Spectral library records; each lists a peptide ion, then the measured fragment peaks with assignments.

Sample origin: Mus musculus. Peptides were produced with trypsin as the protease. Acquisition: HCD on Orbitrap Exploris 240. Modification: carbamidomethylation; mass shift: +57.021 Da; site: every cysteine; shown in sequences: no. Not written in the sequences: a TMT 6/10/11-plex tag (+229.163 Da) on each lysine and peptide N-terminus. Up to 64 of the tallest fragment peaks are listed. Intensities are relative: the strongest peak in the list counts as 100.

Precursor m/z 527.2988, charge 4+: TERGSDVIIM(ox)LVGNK
110.07 12
119.27 6
120.20 7
147.31 7
174.14 6
210.49 6
228.10 32
230.17 22 cleaved tag
233.22 7
308.93 7
360.55 6
376.27 15 y1+
420.13 7
438.22 58 b6++
438.45 7
457.27 9
487.75 36 b7++
490.31 15 y2+
530.30 22
544.29 100 b8++
547.33 99 y3+
586.84 16
600.34 13
600.83 83 b9++
642.35 22
646.40 18 y4+
674.35 25 b10++
971.88 8
974.49 16 b7+
1087.58 16 b8+
1149.49 8
Est. probability: 0.99

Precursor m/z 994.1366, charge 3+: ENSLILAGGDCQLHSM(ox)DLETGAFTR
110.07 74 imm. H
120.08 8 imm. F
133.04 10 imm. C(cam)
138.05 12
158.09 7 y1-NH3+
175.12 24 y1+
178.06 10
225.09 12 internal-HS
228.11 26
230.17 56 cleaved tag
248.18 8
259.14 8 y2-NH3+
289.09 8 internal-CQ
342.12 6
376.27 12
414.19 6
450.26 10
461.14 9 internal-GDCQ
473.25 10 b2+
520.76 6
532.29 7 a3+
542.27 10 b3-H2O+
551.29 15 y5+
560.28 29 b3+
645.37 19 a4+
650.30 6
652.33 22 y6+
658.80 11 y12-CH4SO++
673.36 85 b4+
690.80 6 y12++
758.45 10 a5+
776.36 6
781.37 19 y7+
786.44 100 b5+
835.38 15
847.47 10
855.43 7
871.53 7 a6+
876.43 7 y8-H2O+
894.45 41 y8+
899.52 65 b6+
912.94 7 b15++
970.56 37 b7+
973.13 7
1009.48 15 y9+
1027.59 6 b8+
1048.50 6
1070.63 6
1084.60 11 b9+
1092.51 27 y10-CH4SO+
1135.51 7
1178.54 10
1179.54 77 y11-CH4SO+
1189.52 6
1199.63 26 b10+
1243.54 10 y11+
1293.56 6
1316.60 38 y12-CH4SO+
1332.67 6
1359.66 10 b11+
1380.60 7 y12+
1429.69 6 y13-CH4SO+
1487.71 10 b12+
1776.30 6
Est. probability: 0.99

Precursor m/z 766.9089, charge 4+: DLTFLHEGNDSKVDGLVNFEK
110.07 29 imm. H
120.08 10 imm. F
136.07 5
159.09 2
228.10 2
228.11 3
230.17 10 cleaved tag
248.18 3
365.20 5
365.70 7
376.27 9 y1+
430.22 3
433.29 2
447.31 2
473.32 4
478.77 4 b6++
505.31 6 y2+
537.29 2
537.79 3
543.29 3 b7++
559.32 11 b3+
570.30 3
588.31 2
609.33 3
609.83 5
613.38 3
623.81 5
627.82 3
636.32 4
636.82 10
644.37 2
644.82 6
645.32 28
645.83 100
652.38 6 y3+
678.39 3 a4+
686.33 3 b10++
688.37 7 b4-H2O+
696.35 3 b15+++
701.87 2
702.37 14
706.38 21 b4+
730.40 2
752.89 2
776.44 3
791.47 3 a5+
805.09 3 b18+++
819.47 25 b5+
847.48 3 y11++
859.44 2
860.44 3
865.48 2 y5+
886.51 5
904.50 4
961.14 2
990.53 4 y14++
1035.59 4 y7+
1055.05 4 y15++
1135.53 2
1272.62 2
1289.64 4
1290.64 16
1375.63 2
3138.23 2
Est. probability: 0.99

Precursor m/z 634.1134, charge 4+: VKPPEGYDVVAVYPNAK
110.07 3
119.05 2
136.07 36 imm. Y
184.10 1 internal-PN-CO
212.10 3 internal-PN
228.10 1
228.11 2
230.17 10 cleaved tag
248.18 1
283.13 2 internal-PNA
321.19 4 y4-NH3++
329.23 2 b1+
329.70 11 y4++
343.75 2 b2++
373.25 1
376.27 10 y1+
394.77 3
411.23 1 y5++
430.73 1
430.76 58
447.31 12 y2+
473.30 3
486.81 3
487.30 25
505.32 6 b5++
515.93 2
533.83 5 b6++
538.82 9
544.32 5 y3-NH3+
552.82 24
561.35 18 y3+
572.31 2
592.38 3
601.36 3
615.36 6 b7++
620.35 7
636.88 2
641.37 2 y4-NH3+
649.36 1
658.40 41 y4+
659.26 2 internal-PPEGYD
668.00 2
672.37 3
672.87 100 b8++
673.83 1
686.48 5 b2+
697.34 2
708.40 4
721.90 3
722.40 55 b9++
757.94 2
758.33 1
771.94 31 b10++
806.95 1
807.46 14 b11++
821.46 5 y5+
860.51 6
973.59 5
1016.51 2
1076.63 2
1104.63 5
1187.62 1
1344.74 3 b8+
1443.81 1 b9+
Est. probability: 0.99

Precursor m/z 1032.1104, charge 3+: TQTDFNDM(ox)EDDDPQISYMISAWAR
110.07 5
115.08 32
116.07 5
120.08 16 imm. F
136.07 11 imm. Y
159.09 19 imm. W
175.12 27 y1+
197.12 6
198.12 18 internal-PQ-CO
223.10 8 internal-SY-CO
226.11 78 internal-PQ
228.11 23
229.13 5 y2-NH3+
230.17 40 cleaved tag
246.15 15 y2+
248.18 7
251.10 9 internal-SY
258.12 6 internal-AW
263.06 6 internal-DM(ox)
294.18 7
331.21 9 b1+
339.20 11 internal-PQI
341.14 6 internal-DPQ
376.27 11
408.22 7
432.23 14 y3+
459.27 23 b2+
503.26 11 y4+
522.19 6
526.24 9
549.28 8
560.32 18 b3+
572.29 5 y5-H2O+
590.29 54 y5+
607.66 5
645.37 6
675.34 100 b4+
703.38 34 y6+
794.41 13 a5+
796.31 6
804.81 8
818.41 6
822.41 33 b5+
834.41 32 y7+
839.43 7
908.45 8 a6+
936.45 30 b6+
997.47 31 y8+
1034.45 6 b7-NH3+
1051.47 56 b7+
1084.50 94 y9+
1134.51 6 b8-CH4SO+
1197.59 42 y10+
1198.50 7 b8+
1308.62 9 y11-NH3+
1325.64 7 y11+
1327.55 5 b9+
1422.69 30 y12+
1493.60 8 b11-CH4SO+
1558.59 5
1566.75 5
1608.62 20 b12-CH4SO+
1654.60 8 b12-H2O+
1672.62 14 b12+
Est. probability: 0.99